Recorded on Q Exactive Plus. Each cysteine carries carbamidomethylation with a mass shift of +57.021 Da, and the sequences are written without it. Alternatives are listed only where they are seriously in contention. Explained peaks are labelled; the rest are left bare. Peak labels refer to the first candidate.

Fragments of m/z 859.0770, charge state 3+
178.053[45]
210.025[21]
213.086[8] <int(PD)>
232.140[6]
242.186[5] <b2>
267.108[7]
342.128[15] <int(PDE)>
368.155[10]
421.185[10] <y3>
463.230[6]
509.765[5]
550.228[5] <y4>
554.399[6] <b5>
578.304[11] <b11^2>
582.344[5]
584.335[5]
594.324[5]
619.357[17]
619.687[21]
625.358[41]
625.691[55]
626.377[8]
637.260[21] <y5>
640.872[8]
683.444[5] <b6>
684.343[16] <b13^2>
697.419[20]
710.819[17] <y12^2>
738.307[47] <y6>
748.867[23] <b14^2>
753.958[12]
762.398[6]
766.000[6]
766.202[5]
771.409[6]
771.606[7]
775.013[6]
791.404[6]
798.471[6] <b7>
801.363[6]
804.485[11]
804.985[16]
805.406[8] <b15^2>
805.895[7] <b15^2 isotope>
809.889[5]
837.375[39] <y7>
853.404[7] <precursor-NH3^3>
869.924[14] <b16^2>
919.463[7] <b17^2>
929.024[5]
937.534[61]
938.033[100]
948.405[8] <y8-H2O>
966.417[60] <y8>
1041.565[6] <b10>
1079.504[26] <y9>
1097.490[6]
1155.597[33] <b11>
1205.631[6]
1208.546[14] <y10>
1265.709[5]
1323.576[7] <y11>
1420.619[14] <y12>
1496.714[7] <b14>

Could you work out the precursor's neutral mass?
Subtract 1.00728 from the m/z and multiply the result by 3: 2574.209 Da.

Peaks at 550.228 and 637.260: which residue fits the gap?
That is a gap of 87.032, so it matches serine (S) (residue mass 87.032).

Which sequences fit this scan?
LKKAIEDEGGNPDEIEVTSECNK
Reliability: high
Could also be: -

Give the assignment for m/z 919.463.
That's b17^2 at m/z 919.463, in other words the first 17 residues (LKKAIEDEGGNPDEIEV), charge 2+.

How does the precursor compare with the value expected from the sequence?
The m/z calculates to 859.0779, so the error is -1.1 ppm.

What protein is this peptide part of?
Scaffold attachment factor B1 (Safb, D3YXK2), residues 61 to 83.

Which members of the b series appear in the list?
b2, b5, b6, b7, b10, b11, b13, b14, b15, b16 and b17.